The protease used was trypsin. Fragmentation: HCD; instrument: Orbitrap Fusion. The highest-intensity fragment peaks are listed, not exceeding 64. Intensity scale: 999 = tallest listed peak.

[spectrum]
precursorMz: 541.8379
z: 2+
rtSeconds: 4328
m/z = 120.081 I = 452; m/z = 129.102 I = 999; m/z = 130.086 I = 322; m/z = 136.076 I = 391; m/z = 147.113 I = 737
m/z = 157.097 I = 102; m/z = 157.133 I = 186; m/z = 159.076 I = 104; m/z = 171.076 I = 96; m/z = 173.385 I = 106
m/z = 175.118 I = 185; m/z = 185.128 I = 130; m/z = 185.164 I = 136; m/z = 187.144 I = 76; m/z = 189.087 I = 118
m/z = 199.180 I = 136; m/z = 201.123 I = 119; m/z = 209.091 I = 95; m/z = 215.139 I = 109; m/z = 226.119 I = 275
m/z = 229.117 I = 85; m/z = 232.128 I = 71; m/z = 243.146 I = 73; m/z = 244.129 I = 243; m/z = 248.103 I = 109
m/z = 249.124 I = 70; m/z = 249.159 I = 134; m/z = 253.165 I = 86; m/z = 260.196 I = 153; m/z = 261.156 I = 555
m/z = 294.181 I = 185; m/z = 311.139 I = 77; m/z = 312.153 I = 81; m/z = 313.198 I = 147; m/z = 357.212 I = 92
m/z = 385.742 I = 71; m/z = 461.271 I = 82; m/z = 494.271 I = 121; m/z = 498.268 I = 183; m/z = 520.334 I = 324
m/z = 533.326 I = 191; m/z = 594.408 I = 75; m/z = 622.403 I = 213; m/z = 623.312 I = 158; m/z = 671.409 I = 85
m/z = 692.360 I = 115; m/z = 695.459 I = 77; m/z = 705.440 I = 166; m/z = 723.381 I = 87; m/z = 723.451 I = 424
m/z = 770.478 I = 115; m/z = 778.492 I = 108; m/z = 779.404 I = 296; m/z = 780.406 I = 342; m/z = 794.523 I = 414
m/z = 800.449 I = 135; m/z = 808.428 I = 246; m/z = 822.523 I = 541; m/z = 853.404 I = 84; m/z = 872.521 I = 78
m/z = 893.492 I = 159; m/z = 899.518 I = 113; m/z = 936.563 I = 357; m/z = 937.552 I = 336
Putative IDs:
  [+43.0058]-IRPVLTVNK | leaning
Neutral mass: 1081.661 Da
Ions assigned: 129.102 (a1), 130.086 (y1-NH3), 147.113 (y1), 157.097 (b1), 187.144 (int. LT-CO), 201.123 (int. TV), 215.139 (int. LT), 243.146 (y2-H2O), 244.129 (y2-NH3), 261.156 (y2), 313.198 (b2), 385.742 (y7^2), 461.271 (y4), 533.326 (precursor-NH3^2), 594.408 (a5), 622.403 (b5), 695.459 (a6), 705.440 (b6-H2O), 723.451 (b6), 770.478 (y7), 794.523 (a7), 822.523 (b7), 936.563 (b8)